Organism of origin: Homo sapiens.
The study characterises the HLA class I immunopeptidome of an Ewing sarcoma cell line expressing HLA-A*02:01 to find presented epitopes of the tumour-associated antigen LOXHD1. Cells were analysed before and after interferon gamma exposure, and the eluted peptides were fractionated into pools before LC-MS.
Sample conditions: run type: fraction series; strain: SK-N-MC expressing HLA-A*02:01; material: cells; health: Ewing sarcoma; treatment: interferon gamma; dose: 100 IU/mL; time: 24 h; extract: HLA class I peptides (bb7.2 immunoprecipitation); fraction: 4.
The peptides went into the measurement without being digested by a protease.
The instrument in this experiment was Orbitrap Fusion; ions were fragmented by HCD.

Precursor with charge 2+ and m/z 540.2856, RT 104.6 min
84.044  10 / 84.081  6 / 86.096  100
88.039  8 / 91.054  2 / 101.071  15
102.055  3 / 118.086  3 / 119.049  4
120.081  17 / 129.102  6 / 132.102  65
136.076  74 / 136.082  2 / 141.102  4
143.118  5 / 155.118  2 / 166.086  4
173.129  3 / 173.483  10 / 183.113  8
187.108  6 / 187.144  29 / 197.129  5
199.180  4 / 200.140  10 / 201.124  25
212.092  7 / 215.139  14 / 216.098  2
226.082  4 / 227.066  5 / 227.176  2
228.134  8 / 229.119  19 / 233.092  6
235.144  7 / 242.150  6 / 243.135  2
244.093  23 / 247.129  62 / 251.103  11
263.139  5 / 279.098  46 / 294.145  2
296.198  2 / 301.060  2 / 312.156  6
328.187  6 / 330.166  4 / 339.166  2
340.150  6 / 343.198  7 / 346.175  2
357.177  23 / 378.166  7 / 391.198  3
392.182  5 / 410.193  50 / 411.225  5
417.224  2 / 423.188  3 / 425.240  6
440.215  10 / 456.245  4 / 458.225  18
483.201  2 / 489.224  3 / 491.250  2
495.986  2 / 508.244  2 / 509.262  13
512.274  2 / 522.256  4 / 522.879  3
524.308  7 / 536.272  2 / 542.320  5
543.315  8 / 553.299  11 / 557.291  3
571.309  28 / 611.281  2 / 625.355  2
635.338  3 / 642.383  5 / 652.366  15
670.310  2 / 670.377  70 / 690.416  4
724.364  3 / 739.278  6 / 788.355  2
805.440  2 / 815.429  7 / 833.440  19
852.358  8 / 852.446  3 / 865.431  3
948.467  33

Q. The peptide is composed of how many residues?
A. It has 9 residues.

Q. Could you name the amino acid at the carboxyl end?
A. L/I, that is, leucine or isoleucine.

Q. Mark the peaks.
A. 132.102 y1 | 247.129 y2 | 410.193 y3 | 509.262 y4 | 865.431 y7 | 215.139 b2 | 343.198 b3 | 458.225 b4 | 571.309 b5 | 670.377 b6 | 833.440 b7 | 948.467 b8 | 229.119 y2-H2O | 392.182 y3-H2O | 491.250 y4-H2O | 197.129 b2-H2O | 440.215 b4-H2O | 553.299 b5-H2O | 652.366 b6-H2O | 815.429 b7-H2O | 187.144 a2 | 543.315 a5 | 642.383 a6 | 805.440 a7 | 216.098 internal QD-CO | 235.144 internal VY-CO | 242.150 internal LQ | 244.093 internal QD | 251.103 internal YD-CO | 263.139 internal VY | 279.098 internal YD | 328.187 internal DLV | 357.177 internal LQD | 378.166 internal VYD | 456.245 internal QDLV | 84.044 immonium Q-NH3 | 86.096 immonium L/I | 88.039 immonium D | 101.071 immonium Q | 136.076 immonium Y

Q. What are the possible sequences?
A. TLQDLVYDL (confident)